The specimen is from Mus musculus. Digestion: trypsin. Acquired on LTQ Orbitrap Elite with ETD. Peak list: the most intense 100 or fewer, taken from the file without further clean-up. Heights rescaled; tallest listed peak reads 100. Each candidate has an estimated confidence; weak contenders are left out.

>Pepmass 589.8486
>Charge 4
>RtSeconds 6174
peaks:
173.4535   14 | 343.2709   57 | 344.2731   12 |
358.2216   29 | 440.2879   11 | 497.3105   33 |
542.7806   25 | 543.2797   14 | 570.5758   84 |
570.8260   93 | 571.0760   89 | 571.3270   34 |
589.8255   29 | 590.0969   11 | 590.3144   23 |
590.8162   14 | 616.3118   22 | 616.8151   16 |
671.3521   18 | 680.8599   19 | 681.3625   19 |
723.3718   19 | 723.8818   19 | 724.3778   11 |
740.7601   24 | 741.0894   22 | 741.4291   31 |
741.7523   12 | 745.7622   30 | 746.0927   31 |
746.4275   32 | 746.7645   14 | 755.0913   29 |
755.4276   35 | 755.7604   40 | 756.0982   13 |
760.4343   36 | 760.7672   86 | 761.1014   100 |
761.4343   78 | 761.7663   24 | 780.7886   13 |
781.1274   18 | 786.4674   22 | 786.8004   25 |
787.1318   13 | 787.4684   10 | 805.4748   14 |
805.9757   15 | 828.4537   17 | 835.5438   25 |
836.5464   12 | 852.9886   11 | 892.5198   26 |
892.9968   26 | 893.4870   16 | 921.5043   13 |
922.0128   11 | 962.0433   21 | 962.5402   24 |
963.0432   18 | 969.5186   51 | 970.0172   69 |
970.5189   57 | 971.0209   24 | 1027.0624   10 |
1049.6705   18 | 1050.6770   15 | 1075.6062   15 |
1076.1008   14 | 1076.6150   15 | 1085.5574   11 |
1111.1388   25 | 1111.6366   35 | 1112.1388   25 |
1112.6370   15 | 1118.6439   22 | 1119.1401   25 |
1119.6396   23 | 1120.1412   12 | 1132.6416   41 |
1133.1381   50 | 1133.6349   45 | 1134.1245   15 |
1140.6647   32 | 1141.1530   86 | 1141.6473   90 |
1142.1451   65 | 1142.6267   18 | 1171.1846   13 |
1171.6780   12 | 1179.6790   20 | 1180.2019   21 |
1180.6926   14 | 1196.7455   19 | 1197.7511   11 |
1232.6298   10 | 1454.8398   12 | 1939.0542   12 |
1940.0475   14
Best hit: ILENRQPEGPSVRPLLPILSK
Match probability: 0.60
Marked peaks: none made